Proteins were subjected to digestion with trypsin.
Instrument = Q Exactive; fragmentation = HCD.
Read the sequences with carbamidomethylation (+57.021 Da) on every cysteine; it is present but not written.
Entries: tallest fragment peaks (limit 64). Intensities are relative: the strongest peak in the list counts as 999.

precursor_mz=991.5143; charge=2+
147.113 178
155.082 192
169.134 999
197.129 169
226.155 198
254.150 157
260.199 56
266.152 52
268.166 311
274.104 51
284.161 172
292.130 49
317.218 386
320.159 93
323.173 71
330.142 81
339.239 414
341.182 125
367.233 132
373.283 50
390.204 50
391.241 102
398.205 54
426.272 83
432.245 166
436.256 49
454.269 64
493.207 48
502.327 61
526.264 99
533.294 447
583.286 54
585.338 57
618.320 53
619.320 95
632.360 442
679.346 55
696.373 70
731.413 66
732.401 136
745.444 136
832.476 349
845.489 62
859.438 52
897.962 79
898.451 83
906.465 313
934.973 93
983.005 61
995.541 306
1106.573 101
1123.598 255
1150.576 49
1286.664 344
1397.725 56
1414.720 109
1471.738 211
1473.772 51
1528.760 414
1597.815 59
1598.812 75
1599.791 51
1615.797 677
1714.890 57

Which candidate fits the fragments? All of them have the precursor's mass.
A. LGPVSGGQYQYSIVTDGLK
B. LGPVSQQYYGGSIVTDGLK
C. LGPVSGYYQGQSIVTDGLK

A - LGPVSGGQYQYSIVTDGLK.

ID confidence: 99%
Ions assigned: PV-CO internal = 169.134, y15 = 1615.797, y5 = 533.294, y6 = 632.360, a4 = 339.239, y14 = 1528.760, y3 = 317.218, y8 = 832.476, y11 = 1286.664, y17++ = 906.465, b3 = 268.166, y9 = 995.541, y10 = 1123.598, y13 = 1471.738, GP internal = 155.082, y1 = 147.113, PVS internal = 284.161, PV internal = 197.129, y4 = 432.245, GPV internal = 254.150, y7 = 745.444, b4 = 367.233, GPVS internal = 341.182, y12 = 1414.720, y10-NH3 = 1106.573, PVSGGQ internal = 526.264, y18++ = 934.973, a5 = 426.272, SGGQ internal = 330.142, b8 = 696.373, b5 = 454.269, precursor-NH3++ = 983.005, y2 = 260.199, b8-NH3 = 679.346, PVSGG internal = 398.205, PVS-H2O internal = 266.152, b9 = 859.438, TDG internal = 274.104, QY internal = 292.130, b5-H2O = 436.256